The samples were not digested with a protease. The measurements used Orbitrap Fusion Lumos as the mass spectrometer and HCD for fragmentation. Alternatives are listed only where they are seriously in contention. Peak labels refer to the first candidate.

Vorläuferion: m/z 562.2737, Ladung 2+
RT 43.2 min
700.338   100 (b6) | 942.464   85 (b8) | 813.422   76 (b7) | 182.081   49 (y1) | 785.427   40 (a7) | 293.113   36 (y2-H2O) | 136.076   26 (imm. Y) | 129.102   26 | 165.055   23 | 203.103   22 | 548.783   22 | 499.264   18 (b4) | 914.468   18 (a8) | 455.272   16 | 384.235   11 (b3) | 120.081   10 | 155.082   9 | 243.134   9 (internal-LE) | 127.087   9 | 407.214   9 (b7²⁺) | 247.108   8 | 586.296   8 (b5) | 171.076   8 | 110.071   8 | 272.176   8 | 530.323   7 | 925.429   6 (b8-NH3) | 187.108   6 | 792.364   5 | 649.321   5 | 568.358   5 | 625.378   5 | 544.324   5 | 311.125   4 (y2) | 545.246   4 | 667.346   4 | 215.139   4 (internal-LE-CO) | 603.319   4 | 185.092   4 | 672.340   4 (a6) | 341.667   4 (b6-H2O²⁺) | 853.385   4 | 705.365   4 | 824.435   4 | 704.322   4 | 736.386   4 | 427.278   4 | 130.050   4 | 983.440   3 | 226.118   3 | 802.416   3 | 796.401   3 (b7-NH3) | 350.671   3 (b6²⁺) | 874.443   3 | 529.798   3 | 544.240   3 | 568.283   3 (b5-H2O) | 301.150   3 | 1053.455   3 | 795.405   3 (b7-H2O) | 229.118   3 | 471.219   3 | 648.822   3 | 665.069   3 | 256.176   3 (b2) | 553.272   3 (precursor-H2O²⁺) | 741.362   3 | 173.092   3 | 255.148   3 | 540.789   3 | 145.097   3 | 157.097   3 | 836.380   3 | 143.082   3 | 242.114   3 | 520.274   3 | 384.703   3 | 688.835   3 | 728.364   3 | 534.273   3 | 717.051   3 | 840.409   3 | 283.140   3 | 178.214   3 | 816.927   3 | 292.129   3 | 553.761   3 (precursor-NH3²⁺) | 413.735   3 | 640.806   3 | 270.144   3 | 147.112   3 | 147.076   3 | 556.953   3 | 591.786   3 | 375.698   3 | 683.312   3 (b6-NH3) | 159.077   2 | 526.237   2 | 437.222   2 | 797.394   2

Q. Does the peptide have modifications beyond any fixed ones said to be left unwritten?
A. None to report.

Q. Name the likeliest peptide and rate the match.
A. RVQDSNLEY [firm]

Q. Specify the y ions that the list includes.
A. y1 and y2.